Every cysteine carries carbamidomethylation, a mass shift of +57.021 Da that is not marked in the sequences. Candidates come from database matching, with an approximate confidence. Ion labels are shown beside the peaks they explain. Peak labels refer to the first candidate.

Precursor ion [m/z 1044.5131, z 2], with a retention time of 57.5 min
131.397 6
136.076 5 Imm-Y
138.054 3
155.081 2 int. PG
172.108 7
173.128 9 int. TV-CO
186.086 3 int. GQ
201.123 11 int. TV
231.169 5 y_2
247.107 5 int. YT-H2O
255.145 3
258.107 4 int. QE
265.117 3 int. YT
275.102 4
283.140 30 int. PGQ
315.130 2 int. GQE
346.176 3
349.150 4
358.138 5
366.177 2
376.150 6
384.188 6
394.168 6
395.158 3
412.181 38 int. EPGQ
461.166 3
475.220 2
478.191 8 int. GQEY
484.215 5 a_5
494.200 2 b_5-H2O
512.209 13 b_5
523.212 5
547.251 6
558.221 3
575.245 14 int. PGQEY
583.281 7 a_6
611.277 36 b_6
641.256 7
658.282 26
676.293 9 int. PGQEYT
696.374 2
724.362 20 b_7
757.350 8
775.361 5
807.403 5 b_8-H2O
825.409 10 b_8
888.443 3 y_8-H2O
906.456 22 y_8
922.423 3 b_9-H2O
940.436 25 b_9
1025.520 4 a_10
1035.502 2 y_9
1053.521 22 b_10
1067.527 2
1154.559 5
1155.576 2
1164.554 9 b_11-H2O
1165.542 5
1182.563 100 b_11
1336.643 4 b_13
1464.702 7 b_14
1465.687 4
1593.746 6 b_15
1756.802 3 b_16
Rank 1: DATSHVLTDLEPGQEYTVL (99%)
PTMs: none
Intensity explained: 76%
Backbone bonds with an ion: 12 of 18
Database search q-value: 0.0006
Peptide ends: one end was not made by the enzyme
Order taken from the database: D1-H5, P12-G13, V18-L19

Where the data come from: Sample source (organism): Mus musculus. Enzymatic digestion was performed using trypsin. Run on Q Exactive, fragmented with HCD.